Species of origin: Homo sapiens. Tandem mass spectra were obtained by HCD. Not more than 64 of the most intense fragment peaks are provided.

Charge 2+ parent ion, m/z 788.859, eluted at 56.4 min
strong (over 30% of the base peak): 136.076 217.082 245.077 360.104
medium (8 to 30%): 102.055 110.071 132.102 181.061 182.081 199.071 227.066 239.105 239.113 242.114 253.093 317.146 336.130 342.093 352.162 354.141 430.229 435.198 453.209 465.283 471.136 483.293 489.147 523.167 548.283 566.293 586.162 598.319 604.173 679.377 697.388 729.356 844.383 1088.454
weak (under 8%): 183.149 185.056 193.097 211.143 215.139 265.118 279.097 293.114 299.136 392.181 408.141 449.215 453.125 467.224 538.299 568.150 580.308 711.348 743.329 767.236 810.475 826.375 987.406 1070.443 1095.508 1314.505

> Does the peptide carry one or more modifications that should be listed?
The answer is no.

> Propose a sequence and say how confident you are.
1. DEDEDYIVDHTII (prob. 99%)

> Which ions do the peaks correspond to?
Imm-E at 102.055, Imm-H at 110.071, y1 at 132.102, Imm-Y at 136.076, TI internal at 215.139, a2 at 217.082, b2-H2O at 227.066, HT internal at 239.113, b2 at 245.077, DH internal at 253.093, DY internal at 279.097, DHT-H2O internal at 336.130, b3-H2O at 342.093, VDH internal at 352.162, DHT internal at 354.141, b3 at 360.104, DYI internal at 392.181, EDY internal at 408.141, VDHT internal at 453.209, y4-H2O at 465.283, DHTI internal at 467.224, b4-H2O at 471.136, y4 at 483.293, b4 at 489.147, DEDY internal at 523.167, y5-H2O at 580.308, b5-H2O at 586.162, y5 at 598.319, b5 at 604.173, y6-H2O at 679.377, y6 at 697.388, b6 at 767.236, y7 at 810.475, b11-H2O at 1314.505

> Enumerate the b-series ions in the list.
b2, b3, b4, b5 and b6.

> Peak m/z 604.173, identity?
Peak at m/z 604.173, assigned b5: the first 5 residues (DEDED), charge 1+.

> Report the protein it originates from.
Protein SCO1 homolog, mitochondrial (SCO1, O75880), residues 251 to 263.

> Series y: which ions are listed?
y1, y4, y5, y6 and y7.